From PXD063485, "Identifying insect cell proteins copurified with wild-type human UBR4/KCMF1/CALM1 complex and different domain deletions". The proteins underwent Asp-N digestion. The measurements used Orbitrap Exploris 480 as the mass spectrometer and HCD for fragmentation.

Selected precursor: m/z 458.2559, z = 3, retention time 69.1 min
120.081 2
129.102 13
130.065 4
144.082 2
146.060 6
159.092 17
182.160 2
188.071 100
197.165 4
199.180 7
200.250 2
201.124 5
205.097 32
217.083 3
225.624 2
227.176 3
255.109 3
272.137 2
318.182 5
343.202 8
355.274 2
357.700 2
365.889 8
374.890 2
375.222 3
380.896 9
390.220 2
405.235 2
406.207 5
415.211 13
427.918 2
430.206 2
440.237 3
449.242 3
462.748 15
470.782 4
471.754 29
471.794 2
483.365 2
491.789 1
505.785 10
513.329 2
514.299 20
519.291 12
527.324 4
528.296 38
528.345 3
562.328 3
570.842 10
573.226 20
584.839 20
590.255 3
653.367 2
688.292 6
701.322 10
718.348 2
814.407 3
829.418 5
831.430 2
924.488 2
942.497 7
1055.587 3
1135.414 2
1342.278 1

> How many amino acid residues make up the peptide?
The peptide is 11 residues long.

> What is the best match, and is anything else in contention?
DRGEDKKLIIW
Match confidence: high

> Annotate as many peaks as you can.
205.097 [y1+] | 318.182 [y2+] | 272.137 [b2+] | 573.226 [b5+] | 701.322 [b6+] | 829.418 [b7+] | 415.211 [b7++] | 942.497 [b8+] | 471.754 [b8++] | 1055.587 [b9+] | 528.296 [b9++] | 584.839 [b10++] | 514.299 [y8-NH3++] | 255.109 [b2-NH3+] | 406.207 [b7-H2O++] | 924.488 [b8-H2O+] | 462.748 [b8-H2O++] | 519.291 [b9-H2O++] | 199.180 [int(LI-CO)] | 227.176 [int(LI)] | 355.274 [int(KLI)] | 483.365 [int(KKLI)] | 159.092 [Imm-W]

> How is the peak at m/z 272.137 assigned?
The signal at m/z 272.137 is annotated b2+: the first 2 residues (DR), charge 1+.

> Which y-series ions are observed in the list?
y1 and y2.

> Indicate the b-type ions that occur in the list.
b2, b5, b6, b7, b8, b9 and b10.

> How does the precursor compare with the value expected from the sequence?
The theoretical m/z is 458.2576, which gives an error of -3.8 ppm.